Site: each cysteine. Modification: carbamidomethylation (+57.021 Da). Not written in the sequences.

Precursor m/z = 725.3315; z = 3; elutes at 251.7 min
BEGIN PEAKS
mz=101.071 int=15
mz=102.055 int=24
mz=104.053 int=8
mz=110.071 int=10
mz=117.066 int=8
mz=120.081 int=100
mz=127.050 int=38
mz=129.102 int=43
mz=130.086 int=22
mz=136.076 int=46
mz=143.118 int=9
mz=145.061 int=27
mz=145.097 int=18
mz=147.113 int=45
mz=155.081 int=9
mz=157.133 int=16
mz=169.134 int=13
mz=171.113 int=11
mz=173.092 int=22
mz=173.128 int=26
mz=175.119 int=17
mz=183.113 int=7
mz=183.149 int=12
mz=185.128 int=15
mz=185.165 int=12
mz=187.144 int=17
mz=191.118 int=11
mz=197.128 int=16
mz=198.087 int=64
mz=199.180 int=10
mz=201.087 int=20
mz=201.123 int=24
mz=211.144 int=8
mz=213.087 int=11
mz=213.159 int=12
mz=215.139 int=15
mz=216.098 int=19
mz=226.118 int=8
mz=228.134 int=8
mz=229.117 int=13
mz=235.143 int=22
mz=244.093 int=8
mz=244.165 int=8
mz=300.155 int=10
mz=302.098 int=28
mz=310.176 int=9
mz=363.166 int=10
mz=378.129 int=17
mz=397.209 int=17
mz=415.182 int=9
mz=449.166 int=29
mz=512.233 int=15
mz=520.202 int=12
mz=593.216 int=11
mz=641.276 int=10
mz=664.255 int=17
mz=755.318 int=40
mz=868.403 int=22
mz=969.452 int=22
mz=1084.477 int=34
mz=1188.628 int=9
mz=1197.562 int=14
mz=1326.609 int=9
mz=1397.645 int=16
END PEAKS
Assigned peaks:
y1	147.11
y2	310.18
y3	397.21
y4	512.23
y5	641.28
y6	755.32
y7	868.40
y8	969.45
y9	1084.48
y10	1197.56
y11	1326.61
y12	1397.65
b1	145.06
b2	216.10
b3	363.17
b5	593.22
b6	664.26
y1-H2O	129.10
y1-NH3	130.09
b2-H2O	198.09
a1	117.07
int AI-CO	157.13
int AE-CO	173.09
int AI	185.13
int TL-CO	187.14
int TL-H2O	197.13
int AE	201.09
int LD-CO	201.12
int TL	215.14
int LN	228.13
int LD	229.12
int NE	244.09
int DAI	300.16
int DDA	302.10
int FDD	378.13
int DDAI	415.18
int AFDD	449.17
imm. E	102.06
imm. F	120.08
imm. Y	136.08
Interpretation: (carb)-TAFDDAIAELDTLNEDSYK (prob. 99%)
Modifications: carbamylation on the N-terminus
Molecular formula: C93H140N22O38
Mass error: +1.3 ppm
Explained intensity: 74%
Bonds covered: 17 of 18
Observed mass: 2172.973 Da

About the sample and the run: Sample from Homo sapiens. Protein digestion was performed with trypsin. Fragmentation type: HCD.